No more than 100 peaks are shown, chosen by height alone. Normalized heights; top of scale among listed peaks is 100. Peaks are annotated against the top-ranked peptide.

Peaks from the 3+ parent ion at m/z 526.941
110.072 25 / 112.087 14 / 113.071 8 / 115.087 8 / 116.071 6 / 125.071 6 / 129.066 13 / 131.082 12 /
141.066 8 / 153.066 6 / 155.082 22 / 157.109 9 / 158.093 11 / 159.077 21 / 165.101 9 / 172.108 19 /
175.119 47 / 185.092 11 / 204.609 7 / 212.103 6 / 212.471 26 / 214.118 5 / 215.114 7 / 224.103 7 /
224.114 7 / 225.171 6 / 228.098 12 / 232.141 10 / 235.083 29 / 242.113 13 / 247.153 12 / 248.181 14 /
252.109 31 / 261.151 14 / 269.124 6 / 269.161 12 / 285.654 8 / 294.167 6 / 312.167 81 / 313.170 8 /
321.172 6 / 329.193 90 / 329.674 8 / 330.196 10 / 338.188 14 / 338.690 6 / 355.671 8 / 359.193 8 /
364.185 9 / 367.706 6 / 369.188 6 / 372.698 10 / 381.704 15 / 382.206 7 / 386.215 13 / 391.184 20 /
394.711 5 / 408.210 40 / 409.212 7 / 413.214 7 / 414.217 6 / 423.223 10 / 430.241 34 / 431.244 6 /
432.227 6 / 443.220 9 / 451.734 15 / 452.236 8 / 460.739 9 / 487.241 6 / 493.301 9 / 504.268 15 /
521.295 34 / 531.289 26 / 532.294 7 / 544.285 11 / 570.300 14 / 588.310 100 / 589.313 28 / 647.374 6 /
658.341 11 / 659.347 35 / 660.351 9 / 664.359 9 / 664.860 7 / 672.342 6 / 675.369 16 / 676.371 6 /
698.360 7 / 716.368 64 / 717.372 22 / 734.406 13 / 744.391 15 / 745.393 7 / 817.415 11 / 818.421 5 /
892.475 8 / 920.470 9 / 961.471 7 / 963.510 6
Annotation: y1+ at 175.12 | y2+ at 232.14 | y3+ at 329.19 | y3++ at 165.10 | y4+ at 430.24 | y5+ at 531.29 | y6+ at 588.31 | y7+ at 659.35 | y8+ at 716.37 | y9+ at 817.42 | y11+ at 961.47 | y14++ at 664.36 | b2+ at 252.11 | b3+ at 408.21 | b3++ at 204.61 | b4+ at 521.30 | b4++ at 261.15 | b6+ at 675.37 | b6++ at 338.19 | b7++ at 381.70 | b8++ at 432.23 | b9+ at 920.47 | b9++ at 460.74 | y1-H2O+ at 157.11 | y1-NH3+ at 158.09 | y2-NH3+ at 215.11 | y3-NH3+ at 312.17 | y4-NH3+ at 413.21 | y6-H2O+ at 570.30 | y6-H2O++ at 285.65 | y7-H2O++ at 321.17 | y8-H2O+ at 698.36 | b2-NH3+ at 235.08 | b3-NH3+ at 391.18 | b4-NH3+ at 504.27 | b6-NH3+ at 658.34 | b6-NH3++ at 329.67 | b7-H2O+ at 744.39 | b7-H2O++ at 372.70 | b8-H2O++ at 423.22 | b9-H2O++ at 451.73 | a2+ at 224.11 | a4+ at 493.30 | a6+ at 647.37 | a9+ at 892.48 | int GA at 129.07 | int TG-CO at 131.08 | int TG-H2O at 141.07 | int PG at 155.08 | int TG at 159.08 | int PGS-H2O at 224.10 | int PGS at 242.11 | int HR at 294.17 | H immonium at 110.07 | R-NH3 immonium at 112.09 | y3-NH3+ M+1 at 313.17 | y3+ M+1 at 330.20 | b6++ M+1 at 338.69 | b7++ M+1 at 382.21 | b3+ M+1 at 409.21 | y4+ M+1 at 431.24 | b9-H2O++ M+1 at 452.24 | y5+ M+1 at 532.29 | y6+ M+1 at 589.31 | y7+ M+1 at 660.35 | y14++ M+1 at 664.86 | b6+ M+1 at 676.37 | y8+ M+1 at 717.37 | b7-H2O+ M+1 at 745.39 | y9+ M+1 at 818.42
Possible sequences:
* NHRLPGSTGAGTTPGR (prob. 99%)
Mods: none; Molecular formula: C64H107N25O22; Explained intensity: 82%; Source protein: Large ribosomal subunit protein uL3 (rplC, Q31L07); Protein's organism: Synechococcus elongatus; Measured neutral mass: 1577.801 Da; Stretches of unproven order: N1-H2

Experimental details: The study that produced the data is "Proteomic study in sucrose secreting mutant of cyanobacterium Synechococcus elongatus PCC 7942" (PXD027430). The sample derives from Synechococcus elongatus PCC 7942 = FACHB-805. Sample details: strain: PCC 7942. The proteins were cleaved with trypsin. Instrument: Q Exactive HF.